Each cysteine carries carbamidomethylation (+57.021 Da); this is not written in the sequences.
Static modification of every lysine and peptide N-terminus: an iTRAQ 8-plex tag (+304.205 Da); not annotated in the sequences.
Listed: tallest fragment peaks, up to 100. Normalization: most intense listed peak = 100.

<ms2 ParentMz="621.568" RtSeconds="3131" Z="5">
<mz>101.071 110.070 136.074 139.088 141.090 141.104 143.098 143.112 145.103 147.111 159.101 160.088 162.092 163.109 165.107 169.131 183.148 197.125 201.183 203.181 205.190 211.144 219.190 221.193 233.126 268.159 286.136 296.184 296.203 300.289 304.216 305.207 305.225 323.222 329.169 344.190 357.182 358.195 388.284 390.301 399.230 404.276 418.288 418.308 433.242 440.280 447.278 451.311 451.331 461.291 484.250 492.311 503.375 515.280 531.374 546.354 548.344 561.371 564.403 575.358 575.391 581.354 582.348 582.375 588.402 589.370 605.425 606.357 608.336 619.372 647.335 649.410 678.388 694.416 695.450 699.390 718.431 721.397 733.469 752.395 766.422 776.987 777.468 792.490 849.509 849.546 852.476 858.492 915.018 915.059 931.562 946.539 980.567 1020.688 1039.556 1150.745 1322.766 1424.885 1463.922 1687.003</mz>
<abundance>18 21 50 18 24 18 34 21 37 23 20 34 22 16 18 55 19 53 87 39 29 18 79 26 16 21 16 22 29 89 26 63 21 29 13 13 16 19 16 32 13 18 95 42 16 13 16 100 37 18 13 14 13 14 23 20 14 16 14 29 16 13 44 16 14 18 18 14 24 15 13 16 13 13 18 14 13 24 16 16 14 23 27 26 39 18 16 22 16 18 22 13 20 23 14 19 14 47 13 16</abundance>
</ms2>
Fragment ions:
* 451.31 = y1+ +K
* 582.35 = y2+ +M
* 695.45 = y3+ +L
* 792.49 = y4+ +P
* 849.51 = y5+ +G
* 980.57 = y6+ +M
* 418.29 = b1+ +I
* 531.37 = b2+ +L
* 588.40 = b3+ +G
* 1020.69 = b4+ +K
* 1424.89 = b7+ +EFQ
* 858.49 = b9++ +QY
* 915.06 = b10++ +L
* 390.30 = a1+
* 503.38 = a2+
* 101.07 = imm(Q)
* 136.07 = imm(Y)
Peptide candidates:
* ILGKEFQQYLPVVMGPLMK: high
PTMs: only the fixed ones; Elemental formula: C124[13C]21H239N32[15N]3O34S2; Calculated mass: 3102.8106 Da; Explained intensity: 24%; Organism: Mus musculus; Order not shown by the fragments: E5-Q7, Q8-Y9, P11-V13

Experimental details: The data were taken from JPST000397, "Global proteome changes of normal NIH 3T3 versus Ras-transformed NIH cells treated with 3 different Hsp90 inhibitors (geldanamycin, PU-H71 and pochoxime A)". organism=Mus musculus. An isogenic pair of normal and Ras-transformed NIH-3T3 mouse fibroblasts was used to test how three chemically different Hsp90 inhibitors (geldanamycin, PU-H71, pochoxime A) change the proteome, and whether transformed cells are more sensitive. Cells were treated at IC25 doses or with DMSO for 24 h, and the eight conditions were multiplexed with iTRAQ 8-plex in three biological experiments, each fractionated before LC-MS/MS. The sample: material: cultured fibroblast cells; time: 24 h treatment; medium: DMEM with 10% fetal bovine serum; mixed in run: normal NIH-3T3 and Ras-transformed NIH-3T3 cells treated with vehicle (DMSO), geldanamycin, PU-H71 or pochoxime A. Proteins were cut into peptides with trypsin. Instrument used: TripleTOF 5600.